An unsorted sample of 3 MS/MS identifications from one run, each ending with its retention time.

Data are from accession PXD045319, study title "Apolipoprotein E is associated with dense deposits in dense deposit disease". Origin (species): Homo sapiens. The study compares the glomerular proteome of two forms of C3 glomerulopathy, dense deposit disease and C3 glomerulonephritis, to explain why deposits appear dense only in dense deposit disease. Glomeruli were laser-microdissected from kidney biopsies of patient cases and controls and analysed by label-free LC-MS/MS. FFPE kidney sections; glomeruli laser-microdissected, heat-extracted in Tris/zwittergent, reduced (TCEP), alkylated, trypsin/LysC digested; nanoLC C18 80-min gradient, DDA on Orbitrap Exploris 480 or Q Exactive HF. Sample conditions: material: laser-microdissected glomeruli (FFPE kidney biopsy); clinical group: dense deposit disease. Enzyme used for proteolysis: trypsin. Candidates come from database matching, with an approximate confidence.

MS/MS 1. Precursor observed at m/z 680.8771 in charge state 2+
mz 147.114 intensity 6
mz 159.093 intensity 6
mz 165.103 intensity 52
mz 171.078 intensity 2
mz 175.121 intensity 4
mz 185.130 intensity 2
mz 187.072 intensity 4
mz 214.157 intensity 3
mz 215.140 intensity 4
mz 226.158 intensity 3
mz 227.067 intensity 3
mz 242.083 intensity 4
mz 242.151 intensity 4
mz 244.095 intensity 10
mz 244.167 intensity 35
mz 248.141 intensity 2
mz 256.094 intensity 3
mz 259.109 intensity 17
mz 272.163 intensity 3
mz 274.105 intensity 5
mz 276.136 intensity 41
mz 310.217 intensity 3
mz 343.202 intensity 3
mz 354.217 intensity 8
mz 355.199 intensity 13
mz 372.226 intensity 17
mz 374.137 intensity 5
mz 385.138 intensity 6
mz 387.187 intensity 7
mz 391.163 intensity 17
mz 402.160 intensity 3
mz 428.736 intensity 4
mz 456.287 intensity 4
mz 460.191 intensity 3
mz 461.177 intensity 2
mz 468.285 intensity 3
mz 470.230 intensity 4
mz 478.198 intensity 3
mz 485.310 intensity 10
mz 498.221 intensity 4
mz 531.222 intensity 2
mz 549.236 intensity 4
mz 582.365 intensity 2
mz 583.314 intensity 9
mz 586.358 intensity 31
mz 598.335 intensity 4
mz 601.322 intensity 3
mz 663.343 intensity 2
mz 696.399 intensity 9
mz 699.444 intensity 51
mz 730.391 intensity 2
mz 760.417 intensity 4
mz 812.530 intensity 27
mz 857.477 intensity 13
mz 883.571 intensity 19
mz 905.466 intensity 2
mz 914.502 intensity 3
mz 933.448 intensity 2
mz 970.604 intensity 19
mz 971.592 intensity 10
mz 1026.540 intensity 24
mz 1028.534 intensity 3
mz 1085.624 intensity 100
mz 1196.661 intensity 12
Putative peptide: FQN(deam)SAILTIQPK (99%)
Identified fragments:
147.114  y1 +K
244.167  y2 +P
372.226  y3 +Q
485.310  y4 +I
586.358  y5 +T
699.444  y6 +L
812.530  y7 +I
883.571  y8 +A
970.604  y9 +S
1085.624  y10 +N(deam)
276.136  b2 +FQ
391.163  b3 +N(deam)
478.198  b4 +S
549.236  b5 +A
226.158  y2-H2O
354.217  y3-H2O
355.199  y3-NH3
468.285  y4-NH3
1196.661  y11-NH3
598.335  y11-H2O(2+)
259.109  b2-NH3
374.137  b3-NH3
460.191  b4-H2O
531.222  b5-H2O
248.141  a2
185.130  int(AI)
214.157  int(IQ-CO)
215.140  int(LT)
242.151  int(IQ)
244.095  int(QN(deam))
256.094  int(N(deam)SA-H2O)
272.163  int(SAI)
274.105  int(N(deam)SA)
343.202  int(TIQ)
387.187  int(N(deam)SAI)
456.287  int(LTIQ)
Recorded at 50.8 min

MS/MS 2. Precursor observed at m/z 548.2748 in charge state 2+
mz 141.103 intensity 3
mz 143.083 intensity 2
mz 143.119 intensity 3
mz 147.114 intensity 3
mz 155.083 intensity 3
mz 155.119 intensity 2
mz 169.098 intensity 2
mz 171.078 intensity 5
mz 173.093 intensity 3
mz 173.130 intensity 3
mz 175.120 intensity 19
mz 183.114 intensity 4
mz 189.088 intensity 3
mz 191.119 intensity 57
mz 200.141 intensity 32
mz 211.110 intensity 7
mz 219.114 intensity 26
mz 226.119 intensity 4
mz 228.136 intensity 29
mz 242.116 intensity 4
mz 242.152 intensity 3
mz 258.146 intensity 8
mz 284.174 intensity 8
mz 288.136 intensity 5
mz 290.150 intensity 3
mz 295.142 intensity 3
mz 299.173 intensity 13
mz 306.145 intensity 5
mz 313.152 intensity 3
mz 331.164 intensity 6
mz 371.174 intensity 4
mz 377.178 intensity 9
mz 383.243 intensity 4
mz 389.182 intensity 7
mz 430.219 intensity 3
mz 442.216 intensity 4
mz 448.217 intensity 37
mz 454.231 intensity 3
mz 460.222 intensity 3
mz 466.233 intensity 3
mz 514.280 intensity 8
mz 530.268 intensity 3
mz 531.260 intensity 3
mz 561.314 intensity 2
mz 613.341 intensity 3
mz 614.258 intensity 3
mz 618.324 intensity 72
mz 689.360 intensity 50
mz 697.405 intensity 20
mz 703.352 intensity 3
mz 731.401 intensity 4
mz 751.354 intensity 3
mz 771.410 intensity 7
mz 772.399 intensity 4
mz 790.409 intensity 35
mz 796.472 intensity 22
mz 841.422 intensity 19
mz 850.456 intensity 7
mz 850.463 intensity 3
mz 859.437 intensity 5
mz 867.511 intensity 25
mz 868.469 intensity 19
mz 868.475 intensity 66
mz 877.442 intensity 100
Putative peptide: AFSTAAVASDR (99%)
Identified fragments:
175.120  y1 +R
290.150  y2 +D
377.178  y3 +S
448.217  y4 +A
618.324  y6 +AV
689.360  y7 +A
790.409  y8 +T
877.442  y9 +S
219.114  b2 +AF
306.145  b3 +S
772.399  y8-H2O
859.437  y9-H2O
430.219  y9-H2O(2+)
288.136  b3-H2O
389.182  b4-H2O
460.222  b5-H2O
531.260  b6-H2O
191.119  a2
143.083  int(AA)
155.083  int(TA-H2O)
171.078  int(ST-H2O)
173.093  int(TA)
189.088  int(ST)
242.152  int(AAV)
258.146  int(VAS)
331.164  int(STAA)
Recorded at 30.0 min

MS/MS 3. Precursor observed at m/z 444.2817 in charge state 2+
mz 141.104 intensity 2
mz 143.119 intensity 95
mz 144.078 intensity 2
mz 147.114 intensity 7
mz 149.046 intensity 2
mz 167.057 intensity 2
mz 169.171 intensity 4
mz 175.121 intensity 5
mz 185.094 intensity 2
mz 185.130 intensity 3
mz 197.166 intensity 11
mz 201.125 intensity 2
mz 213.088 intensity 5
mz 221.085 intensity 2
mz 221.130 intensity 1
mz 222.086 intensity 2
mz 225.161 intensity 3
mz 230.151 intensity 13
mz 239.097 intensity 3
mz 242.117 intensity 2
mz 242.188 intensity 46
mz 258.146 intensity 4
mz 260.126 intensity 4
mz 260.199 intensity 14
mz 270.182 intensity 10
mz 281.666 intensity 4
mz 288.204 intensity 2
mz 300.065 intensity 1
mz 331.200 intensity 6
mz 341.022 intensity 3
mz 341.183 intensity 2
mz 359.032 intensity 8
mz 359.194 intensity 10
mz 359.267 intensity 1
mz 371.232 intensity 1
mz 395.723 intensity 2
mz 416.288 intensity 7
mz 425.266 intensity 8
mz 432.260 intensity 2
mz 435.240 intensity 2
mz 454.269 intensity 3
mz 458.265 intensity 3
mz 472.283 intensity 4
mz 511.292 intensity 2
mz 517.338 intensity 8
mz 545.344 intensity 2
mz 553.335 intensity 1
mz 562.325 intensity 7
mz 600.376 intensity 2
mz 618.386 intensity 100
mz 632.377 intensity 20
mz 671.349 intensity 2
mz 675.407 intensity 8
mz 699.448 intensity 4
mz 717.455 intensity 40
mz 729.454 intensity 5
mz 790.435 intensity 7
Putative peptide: (cam)-LVTTGVLK (90%)
Identified fragments:
147.114  y1 +K
260.199  y2 +L
359.267  y3 +V
416.288  y4 +G
517.338  y5 +T
618.386  y6 +T
717.455  y7 +V
270.182  b2 +(cam)-LV
371.232  b3 +T
472.283  b4 +T
600.376  y6-H2O
699.448  y7-H2O
454.269  b4-H2O
511.292  b5-H2O
143.119  a1
242.188  a2
201.125  int(VT)
242.117  int(TTG-H2O)
258.146  int(TGV)
260.126  int(TTG)
359.194  int(VTTG)
Recorded at 36.7 min